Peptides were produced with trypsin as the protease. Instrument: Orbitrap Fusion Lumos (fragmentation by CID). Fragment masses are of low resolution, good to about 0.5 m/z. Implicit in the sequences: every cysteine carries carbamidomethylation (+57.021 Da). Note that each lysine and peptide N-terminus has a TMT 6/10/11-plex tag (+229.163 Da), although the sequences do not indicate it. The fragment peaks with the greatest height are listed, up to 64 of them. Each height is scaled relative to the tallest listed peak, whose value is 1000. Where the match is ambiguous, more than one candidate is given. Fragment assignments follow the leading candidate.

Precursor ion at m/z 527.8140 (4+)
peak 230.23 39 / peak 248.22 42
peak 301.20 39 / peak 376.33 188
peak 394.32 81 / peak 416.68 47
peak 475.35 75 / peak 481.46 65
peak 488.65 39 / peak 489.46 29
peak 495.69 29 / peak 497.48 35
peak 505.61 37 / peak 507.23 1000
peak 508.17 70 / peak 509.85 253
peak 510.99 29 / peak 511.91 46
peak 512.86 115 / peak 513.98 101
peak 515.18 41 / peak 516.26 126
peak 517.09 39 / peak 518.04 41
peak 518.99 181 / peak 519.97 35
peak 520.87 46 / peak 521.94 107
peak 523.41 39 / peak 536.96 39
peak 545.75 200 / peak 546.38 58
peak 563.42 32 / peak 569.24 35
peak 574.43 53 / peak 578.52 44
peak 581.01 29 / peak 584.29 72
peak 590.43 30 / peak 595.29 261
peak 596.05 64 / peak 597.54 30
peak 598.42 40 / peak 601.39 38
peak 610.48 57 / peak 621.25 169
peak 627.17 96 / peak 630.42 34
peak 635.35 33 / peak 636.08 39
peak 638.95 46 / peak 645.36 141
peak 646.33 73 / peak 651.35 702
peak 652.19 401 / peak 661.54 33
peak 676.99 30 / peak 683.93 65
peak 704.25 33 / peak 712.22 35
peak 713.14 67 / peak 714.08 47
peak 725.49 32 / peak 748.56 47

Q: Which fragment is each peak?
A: 376.33 is y1 +K | 475.35 is y2 +V | 509.85 is b6²⁺ | 595.29 is b3-H2O

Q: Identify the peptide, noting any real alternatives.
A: NIREFEEEKVK
P(correct): 99%